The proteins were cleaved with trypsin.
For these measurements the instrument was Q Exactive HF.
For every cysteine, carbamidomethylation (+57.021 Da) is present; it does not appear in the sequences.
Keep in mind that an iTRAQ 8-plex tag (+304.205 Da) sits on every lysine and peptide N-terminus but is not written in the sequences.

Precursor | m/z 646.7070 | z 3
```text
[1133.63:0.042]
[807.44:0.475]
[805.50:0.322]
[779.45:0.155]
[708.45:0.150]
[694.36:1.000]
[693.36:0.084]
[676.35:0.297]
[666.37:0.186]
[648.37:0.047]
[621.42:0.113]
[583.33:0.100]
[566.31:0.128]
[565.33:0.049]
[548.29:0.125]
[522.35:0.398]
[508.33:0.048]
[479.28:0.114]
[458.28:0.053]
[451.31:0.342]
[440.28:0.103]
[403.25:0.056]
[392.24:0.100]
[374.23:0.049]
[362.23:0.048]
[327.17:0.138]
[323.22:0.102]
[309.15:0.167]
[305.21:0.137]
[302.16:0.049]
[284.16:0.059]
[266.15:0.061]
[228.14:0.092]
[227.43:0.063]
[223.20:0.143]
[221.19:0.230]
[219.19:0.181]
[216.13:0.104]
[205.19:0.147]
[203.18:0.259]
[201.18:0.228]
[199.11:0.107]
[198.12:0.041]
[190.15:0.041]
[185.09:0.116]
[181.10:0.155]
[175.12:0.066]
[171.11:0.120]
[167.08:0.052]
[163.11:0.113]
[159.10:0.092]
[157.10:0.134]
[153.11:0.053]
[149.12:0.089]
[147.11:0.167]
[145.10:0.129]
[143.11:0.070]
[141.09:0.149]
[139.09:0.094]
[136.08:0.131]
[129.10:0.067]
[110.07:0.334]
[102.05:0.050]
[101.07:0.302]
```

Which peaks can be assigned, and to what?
{"451.31": "y1 +K", "522.35": "y2 +A", "621.42": "y3 +V", "708.45": "y4 +S", "805.50": "y5 +P", "403.25": "y5 2+", "392.24": "b1 +S", "479.28": "b2 +S", "566.31": "b3 +S", "694.36": "b4 +Q", "807.44": "b5 +I", "458.28": "y6-H2O 2+", "548.29": "b3-H2O", "676.35": "b4-H2O", "666.37": "a4", "779.45": "a5", "101.07": "imm. Q", "305.21": "whole tag"}

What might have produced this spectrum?
SSSQIPTQPSVAK (99%)

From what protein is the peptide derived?
Proline rich coiled-coil 2C (PRRC2C, A0A452F4D6), residues 374 to 386; number of other genes with the same peptide: 1.

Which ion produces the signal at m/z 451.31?
The peak at m/z 451.31 is y1: the last residue (K), charge 1+.

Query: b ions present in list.
b1, b2, b3, b4 and b5.

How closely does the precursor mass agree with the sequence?
Computed m/z 646.7087, giving -2.7 ppm error.